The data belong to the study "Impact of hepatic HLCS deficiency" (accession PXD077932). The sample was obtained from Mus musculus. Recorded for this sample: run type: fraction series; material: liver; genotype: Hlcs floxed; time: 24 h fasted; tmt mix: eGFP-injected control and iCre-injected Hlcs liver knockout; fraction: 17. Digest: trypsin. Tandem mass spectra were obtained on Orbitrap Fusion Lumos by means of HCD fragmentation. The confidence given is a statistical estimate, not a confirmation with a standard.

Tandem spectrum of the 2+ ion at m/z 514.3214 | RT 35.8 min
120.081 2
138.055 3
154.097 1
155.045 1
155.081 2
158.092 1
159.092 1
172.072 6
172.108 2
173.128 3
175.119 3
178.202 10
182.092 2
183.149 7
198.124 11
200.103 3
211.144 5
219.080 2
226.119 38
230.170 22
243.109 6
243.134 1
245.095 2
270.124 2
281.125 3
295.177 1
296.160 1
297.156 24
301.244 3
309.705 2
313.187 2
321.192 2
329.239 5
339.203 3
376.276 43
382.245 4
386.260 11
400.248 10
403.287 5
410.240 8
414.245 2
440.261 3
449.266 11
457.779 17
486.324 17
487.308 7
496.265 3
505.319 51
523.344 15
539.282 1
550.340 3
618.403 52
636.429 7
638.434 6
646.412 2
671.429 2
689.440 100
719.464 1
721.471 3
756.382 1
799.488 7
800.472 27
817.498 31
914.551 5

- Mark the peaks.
  172.108 → QA-CO internal
183.149 → a2
198.124 → PQ-CO internal
200.103 → QA internal
211.144 → b2
226.119 → PQ internal
230.170 → intact tag
243.134 → LE internal
297.156 → PQA internal
313.187 → QAL internal
321.192 → b3-H2O
339.203 → b3
376.276 → y1
382.245 → a4
400.248 → y5-H2O++
410.240 → b4
449.266 → y6-NH3++
457.779 → y6++
487.308 → y2-H2O
505.319 → y2
539.282 → PQALE internal
618.403 → y3
671.429 → y4-H2O
689.440 → y4
799.488 → y5-H2O
800.472 → y5-NH3
817.498 → y5
914.551 → y6

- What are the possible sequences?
  * IPQALEK[TMT6plex] - 99%

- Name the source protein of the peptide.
  Splicing factor 3B subunit 2 (Sf3b2, Q3UJB0), residues 252 to 258.

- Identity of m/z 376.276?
  m/z 376.276, ion y1, the last residue (K), charge 1+.

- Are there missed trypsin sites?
  Zero.

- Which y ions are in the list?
  y1, y2, y3, y4, y5 and y6.